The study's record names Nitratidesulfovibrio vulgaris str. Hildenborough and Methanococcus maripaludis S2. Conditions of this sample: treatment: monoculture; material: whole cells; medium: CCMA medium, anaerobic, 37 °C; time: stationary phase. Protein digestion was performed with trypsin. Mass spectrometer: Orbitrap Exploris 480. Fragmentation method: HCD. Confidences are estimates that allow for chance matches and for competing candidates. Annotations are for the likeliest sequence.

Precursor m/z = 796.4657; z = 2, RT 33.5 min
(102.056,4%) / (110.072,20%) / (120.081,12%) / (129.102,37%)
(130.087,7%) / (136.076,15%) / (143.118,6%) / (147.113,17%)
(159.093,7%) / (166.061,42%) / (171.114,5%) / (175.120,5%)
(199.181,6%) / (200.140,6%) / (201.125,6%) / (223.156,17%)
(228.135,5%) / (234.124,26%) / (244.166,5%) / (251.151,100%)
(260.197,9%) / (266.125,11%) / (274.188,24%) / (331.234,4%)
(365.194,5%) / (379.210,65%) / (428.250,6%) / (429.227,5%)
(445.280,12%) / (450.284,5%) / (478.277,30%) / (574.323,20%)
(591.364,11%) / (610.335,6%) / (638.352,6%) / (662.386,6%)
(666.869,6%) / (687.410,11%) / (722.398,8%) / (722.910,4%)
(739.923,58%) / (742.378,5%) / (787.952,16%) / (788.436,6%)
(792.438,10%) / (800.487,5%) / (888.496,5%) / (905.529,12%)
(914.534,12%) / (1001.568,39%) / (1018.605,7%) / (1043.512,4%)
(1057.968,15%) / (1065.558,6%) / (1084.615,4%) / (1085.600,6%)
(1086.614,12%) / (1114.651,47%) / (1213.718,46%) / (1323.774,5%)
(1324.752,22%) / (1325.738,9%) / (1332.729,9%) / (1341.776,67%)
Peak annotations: 102.056 [imm E], 110.072 [imm H], 129.102 [y1-H2O+], 130.087 [y1-NH3+], 147.113 [y1+], 200.140 [internal-QV-CO], 201.125 [internal-LS], 223.156 [a2+], 228.135 [internal-QV], 251.151 [b2+], 260.197 [y2+], 266.125 [internal-HQ], 331.234 [y3+], 365.194 [internal-HQV], 379.210 [b3+], 428.250 [y4-NH3+], 445.280 [y4+], 450.284 [a4+], 478.277 [b4+], 574.323 [y5+], 591.364 [b5+], 662.386 [y12-H2O++], 666.869 [b12++], 687.410 [y6+], 739.923 [y13++], 787.952 [parent-NH3++], 792.438 [b7+], 800.487 [y7+], 888.496 [b8-NH3+], 905.529 [b8+], 914.534 [y8+], 1001.568 [y9+], 1018.605 [b9+], 1114.651 [y10+], 1213.718 [y11+], 1323.774 [y12-H2O+], 1324.752 [y12-NH3+], 1332.729 [b12+], 1341.776 [y12+]
Ranked matches: {"IHQVLSNLIENAIK": "99%"}
Mods: none
Chemical formula: C71H122N20O21
Monoisotopic mass: 1590.9093 Da
Error: +4.7 ppm
Explained intensity: 76%
Cleavages seen: 13 of 13
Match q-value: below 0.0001
From protein: histidine kinase (MMP1120, Q6LY71)
Protein positions: 507-520
Neutral mass: 1590.917 Da
Order taken from the database: none